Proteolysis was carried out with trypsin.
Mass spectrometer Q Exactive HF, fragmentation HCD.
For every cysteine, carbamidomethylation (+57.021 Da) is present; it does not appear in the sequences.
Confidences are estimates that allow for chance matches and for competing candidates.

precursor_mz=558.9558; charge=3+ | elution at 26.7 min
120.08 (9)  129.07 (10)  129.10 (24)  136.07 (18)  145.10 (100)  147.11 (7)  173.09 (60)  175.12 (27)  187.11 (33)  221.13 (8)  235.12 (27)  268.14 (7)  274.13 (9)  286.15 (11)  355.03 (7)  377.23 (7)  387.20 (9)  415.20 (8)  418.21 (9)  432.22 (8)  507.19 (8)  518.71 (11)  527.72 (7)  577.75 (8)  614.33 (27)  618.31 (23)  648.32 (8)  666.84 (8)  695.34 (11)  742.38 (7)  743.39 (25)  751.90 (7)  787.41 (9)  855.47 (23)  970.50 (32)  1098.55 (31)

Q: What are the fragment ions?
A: 187.11 [y2 +PA] | 614.33 [y6] | 742.38 [y7 +Q] | 855.47 [y8 +L] | 970.50 [y9 +D] | 1098.55 [y10 +Q] | 618.31 [y11++ +H] | 666.84 [y12++ +P] | 695.34 [y13++ +G] | 751.90 [y14++ +L] | 787.41 [y15++ +A] | 173.09 [b2 +TA] | 743.39 [y14-NH3++] | 145.10 [a2] | 235.12 [PH internal]

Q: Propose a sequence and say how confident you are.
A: TALGPHQDLQSRPSPA
Conf.: secure